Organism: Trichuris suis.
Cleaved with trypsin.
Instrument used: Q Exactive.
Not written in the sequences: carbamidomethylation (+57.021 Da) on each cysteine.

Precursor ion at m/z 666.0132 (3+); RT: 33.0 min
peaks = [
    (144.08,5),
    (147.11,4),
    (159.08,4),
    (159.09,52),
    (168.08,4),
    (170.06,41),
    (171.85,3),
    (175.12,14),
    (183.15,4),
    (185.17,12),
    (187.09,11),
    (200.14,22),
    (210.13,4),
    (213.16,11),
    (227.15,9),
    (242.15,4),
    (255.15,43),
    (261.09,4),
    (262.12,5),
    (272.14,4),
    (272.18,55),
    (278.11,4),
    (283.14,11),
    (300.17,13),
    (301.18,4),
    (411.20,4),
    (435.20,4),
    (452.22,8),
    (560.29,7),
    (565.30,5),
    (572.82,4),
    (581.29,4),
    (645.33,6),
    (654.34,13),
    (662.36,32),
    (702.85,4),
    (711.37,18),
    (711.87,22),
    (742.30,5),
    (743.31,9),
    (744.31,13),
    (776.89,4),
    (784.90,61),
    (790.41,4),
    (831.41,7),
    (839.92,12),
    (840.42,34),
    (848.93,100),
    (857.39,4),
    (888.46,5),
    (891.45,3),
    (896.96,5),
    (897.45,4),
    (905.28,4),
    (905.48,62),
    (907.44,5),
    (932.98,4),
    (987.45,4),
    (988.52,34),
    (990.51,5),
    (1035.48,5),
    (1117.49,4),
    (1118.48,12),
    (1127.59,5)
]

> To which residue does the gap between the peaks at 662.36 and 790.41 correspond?
The gap amounts to 128.05; the matching residue is glutamine (Q) at residue mass 128.06.

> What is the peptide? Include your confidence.
#1 WLQFNYRPTQPLYNR (almost certain, 99%)

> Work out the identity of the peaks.
159.09 (immonium W), 175.12 (y1), 242.15 (internal LQ), 262.12 (internal FN), 272.14 (y2-NH3), 272.18 (a2), 278.11 (internal NY), 300.17 (b2), 411.20 (b3-NH3), 435.20 (y3-NH3), 452.22 (y3), 565.30 (y4), 572.82 (y9++), 581.29 (internal FNYR), 645.33 (y5-NH3), 654.34 (y10++), 662.36 (y5), 702.85 (y11-NH3++), 711.37 (y11++), 711.87 (y11++ 13C), 784.90 (y12++), 790.41 (y6), 839.92 (y13-H2O++), 840.42 (y13-NH3++), 848.93 (y13++), 891.45 (y7), 896.96 (y14-NH3++), 905.48 (y14++), 988.52 (y8), 990.51 (b7-H2O), 1127.59 (y9-NH3)

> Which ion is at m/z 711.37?
m/z 711.37 is identified as y11++, representing the last 11 residues (NYRPTQPLYNR), charge 2+.

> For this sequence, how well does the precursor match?
The deviation from the calculated m/z of 666.0111 is +3.1 ppm.

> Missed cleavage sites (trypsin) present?
The peptide contains none.

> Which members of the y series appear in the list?
y1, y3, y4, y5, y6, y7, y8, y9, y10, y11, y12, y13 and y14.